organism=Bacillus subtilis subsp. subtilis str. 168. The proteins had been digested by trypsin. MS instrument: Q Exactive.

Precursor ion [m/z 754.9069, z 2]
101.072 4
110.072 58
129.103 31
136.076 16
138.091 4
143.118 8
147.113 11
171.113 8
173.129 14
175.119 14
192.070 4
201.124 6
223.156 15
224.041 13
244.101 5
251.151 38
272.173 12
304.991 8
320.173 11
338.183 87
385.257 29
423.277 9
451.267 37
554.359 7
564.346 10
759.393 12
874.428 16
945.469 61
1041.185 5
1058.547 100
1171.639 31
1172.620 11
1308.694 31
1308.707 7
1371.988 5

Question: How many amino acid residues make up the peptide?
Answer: It contains 14 residues.

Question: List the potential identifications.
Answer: TVHLIADSATDLPR 99%

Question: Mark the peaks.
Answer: 175.119: y1 | 272.173: y2 | 385.257: y3 | 759.393: y7 | 874.428: y8 | 945.469: y9 | 1058.547: y10 | 1171.639: y11 | 1308.694: y12 | 201.124: b2 | 338.183: b3 | 451.267: b4 | 564.346: b5 | 320.173: b3-H2O | 173.129: a2 | 223.156: int HL-CO | 251.151: int HL | 110.072: Imm-H

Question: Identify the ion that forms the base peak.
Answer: The peak at m/z 1058.547 is the ion y10, which here means the last 10 residues (IADSATDLPR), charge 1+.

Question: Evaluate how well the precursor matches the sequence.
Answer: Calculated m/z 754.9070 implies an error of -0.1 ppm.